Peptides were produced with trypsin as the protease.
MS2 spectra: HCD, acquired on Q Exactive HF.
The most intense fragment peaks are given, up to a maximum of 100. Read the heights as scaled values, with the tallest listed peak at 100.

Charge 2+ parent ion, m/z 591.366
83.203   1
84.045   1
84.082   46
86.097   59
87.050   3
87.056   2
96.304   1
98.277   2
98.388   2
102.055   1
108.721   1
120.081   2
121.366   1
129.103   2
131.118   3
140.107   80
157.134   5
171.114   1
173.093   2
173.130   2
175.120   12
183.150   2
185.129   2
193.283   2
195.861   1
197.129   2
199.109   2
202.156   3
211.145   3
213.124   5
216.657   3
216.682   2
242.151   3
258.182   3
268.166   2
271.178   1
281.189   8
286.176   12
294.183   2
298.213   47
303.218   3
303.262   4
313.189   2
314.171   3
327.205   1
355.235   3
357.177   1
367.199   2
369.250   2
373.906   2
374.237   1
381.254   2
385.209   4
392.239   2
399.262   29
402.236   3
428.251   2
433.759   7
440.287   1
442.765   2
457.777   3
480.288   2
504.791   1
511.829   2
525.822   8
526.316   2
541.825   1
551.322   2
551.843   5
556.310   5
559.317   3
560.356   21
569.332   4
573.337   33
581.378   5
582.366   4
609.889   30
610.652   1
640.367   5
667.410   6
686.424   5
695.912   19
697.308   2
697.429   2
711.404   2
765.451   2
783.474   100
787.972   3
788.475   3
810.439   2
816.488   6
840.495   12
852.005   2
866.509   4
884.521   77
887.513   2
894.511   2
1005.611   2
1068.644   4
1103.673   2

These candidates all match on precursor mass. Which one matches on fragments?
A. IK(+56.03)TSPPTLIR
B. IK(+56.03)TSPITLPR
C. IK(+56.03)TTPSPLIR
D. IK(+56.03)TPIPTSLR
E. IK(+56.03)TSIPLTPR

IK(+56.03)TPIPTSLR (D). Matched b and y ions by option: 8 for A, 8 for B, 8 for C, 10 for D and 8 for E.

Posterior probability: 90%
Ions assigned:
  783.47 y7
  884.52 y8
  86.10 Imm-L/I
  298.21 b2
  573.34 y5
  399.26 b3
  175.12 y1
  286.18 internal K(+56.03)T
  281.19 b2-NH3
  525.82 y9-H2O++
  433.76 y8-H2O++
  556.31 y5-NH3
  686.42 y6
  866.51 y8-H2O
  582.37 prec-H2O++
  1068.64 y9
  258.18 internal K(+56.03)T-CO
  211.15 internal PI
  381.25 b3-H2O
  392.24 y7++
  442.77 y8++
  183.15 internal PI-CO
  526.32 y9-NH3++
  199.11 internal TP
  268.17 internal K(+56.03)T-H2O
  171.11 internal TP-CO
  271.18 y2-NH3